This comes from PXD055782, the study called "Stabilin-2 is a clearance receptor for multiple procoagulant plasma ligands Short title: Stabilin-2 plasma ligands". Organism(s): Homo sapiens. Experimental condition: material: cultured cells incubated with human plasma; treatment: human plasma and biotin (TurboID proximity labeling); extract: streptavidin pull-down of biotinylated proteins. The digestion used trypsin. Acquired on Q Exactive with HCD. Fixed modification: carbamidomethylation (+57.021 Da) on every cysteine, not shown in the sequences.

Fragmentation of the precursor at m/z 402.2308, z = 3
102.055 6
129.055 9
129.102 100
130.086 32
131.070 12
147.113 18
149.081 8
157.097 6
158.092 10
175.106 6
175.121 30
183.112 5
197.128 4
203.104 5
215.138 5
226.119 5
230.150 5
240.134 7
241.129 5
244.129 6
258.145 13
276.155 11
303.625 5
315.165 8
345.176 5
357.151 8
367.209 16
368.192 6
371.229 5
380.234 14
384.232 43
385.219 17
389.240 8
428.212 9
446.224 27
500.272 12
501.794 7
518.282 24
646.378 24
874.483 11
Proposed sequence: TTKDIKEIEK, firm, 99%
Modified residues: none | Calculated mass: 1203.6711 Da | Error: -0.4 ppm | Residues whose order the peaks leave open: none
Labelled peaks: 129.102 -> y1-H2O, 130.086 -> y1-NH3, 446.224 -> b4, 646.378 -> y5, 518.282 -> y4, 147.113 -> y1, 380.234 -> y6++, 258.145 -> y2-H2O, 500.272 -> y4-H2O, 276.155 -> y2, 874.483 -> y7, 428.212 -> b4-H2O, 389.240 -> y3, 501.794 -> y8++, 175.106 -> a2, 244.129 -> internal KD, 102.055 -> Imm-E, 157.097 -> b3-H2O++, 203.104 -> b2, 345.176 -> internal TKD, 371.229 -> y3-H2O, 230.150 -> internal TK